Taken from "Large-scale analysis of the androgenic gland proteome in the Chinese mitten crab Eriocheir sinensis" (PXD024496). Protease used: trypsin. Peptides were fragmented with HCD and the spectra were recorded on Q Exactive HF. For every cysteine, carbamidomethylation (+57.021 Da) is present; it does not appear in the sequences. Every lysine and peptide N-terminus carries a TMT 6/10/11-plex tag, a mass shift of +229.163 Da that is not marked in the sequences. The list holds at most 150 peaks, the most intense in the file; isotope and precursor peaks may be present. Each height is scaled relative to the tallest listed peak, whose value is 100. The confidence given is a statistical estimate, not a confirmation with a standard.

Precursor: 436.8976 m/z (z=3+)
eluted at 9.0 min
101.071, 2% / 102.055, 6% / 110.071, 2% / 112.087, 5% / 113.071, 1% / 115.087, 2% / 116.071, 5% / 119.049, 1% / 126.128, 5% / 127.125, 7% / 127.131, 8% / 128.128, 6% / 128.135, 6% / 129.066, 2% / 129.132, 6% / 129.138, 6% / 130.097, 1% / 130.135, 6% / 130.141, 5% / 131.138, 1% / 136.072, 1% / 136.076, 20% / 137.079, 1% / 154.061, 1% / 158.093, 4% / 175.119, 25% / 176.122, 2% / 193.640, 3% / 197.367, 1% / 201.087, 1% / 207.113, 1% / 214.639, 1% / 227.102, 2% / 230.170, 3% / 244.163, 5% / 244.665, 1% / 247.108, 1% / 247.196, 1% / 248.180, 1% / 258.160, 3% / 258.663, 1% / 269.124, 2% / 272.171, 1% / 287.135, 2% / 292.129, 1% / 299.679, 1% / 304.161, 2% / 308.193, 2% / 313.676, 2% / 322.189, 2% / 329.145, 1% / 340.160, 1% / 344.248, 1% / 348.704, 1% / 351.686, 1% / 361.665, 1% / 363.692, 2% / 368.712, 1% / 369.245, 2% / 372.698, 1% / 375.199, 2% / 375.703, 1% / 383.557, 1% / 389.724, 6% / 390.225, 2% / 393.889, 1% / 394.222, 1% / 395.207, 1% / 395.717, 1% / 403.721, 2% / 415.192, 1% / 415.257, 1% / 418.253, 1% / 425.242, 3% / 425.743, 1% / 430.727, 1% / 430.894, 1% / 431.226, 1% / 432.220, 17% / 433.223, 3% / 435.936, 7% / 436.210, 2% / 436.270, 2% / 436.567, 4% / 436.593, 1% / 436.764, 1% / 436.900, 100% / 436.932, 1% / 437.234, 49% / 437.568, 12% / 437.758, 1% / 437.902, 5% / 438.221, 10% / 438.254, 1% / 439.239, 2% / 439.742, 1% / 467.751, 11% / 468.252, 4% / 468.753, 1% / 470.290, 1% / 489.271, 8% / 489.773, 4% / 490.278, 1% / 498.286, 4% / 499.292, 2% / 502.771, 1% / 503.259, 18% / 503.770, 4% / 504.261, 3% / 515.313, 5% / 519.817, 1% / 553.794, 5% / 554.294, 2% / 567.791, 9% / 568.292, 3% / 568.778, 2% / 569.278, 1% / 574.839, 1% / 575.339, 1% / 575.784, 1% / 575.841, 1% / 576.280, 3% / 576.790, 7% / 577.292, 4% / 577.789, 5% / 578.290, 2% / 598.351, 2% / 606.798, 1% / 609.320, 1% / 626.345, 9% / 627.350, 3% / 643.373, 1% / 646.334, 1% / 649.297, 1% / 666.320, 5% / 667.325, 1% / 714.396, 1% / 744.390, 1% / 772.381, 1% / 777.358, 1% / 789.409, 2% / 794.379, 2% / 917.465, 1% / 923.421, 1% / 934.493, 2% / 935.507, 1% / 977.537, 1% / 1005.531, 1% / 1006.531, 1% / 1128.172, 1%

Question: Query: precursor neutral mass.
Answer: Neutral mass: 1307.671 Da; formula: (m/z − 1.00728) × 3.

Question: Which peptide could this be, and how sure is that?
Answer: TPSQSFQER (firm)

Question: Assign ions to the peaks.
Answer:
175.119	y1
304.161	y2
432.220	y3
666.320	y5
794.379	y6
158.093	y1-NH3
287.135	y2-NH3
415.192	y3-NH3
649.297	y5-NH3
777.358	y6-NH3
430.894	precursor-H2O 3+
101.071	imm(Q)
102.055	imm(E)
112.087	imm(R-NH3)
230.170	tag ion
126.128	reporter ion
127.125	reporter ion
127.131	reporter ion
128.128	reporter ion
128.135	reporter ion
129.132	reporter ion
129.138	reporter ion
130.135	reporter ion
130.141	reporter ion
131.138	reporter ion
176.122	y1 iso1
431.226	precursor-H2O 3+ iso1
433.223	y3 iso1
667.325	y5 iso1

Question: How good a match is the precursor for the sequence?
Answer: The calculated m/z is 436.8964, so the error is +2.8 ppm.

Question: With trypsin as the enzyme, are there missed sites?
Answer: None were missed.

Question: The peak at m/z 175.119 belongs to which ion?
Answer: The annotation at m/z 175.119 is y1, which stands for the last residue (R), charge 1+.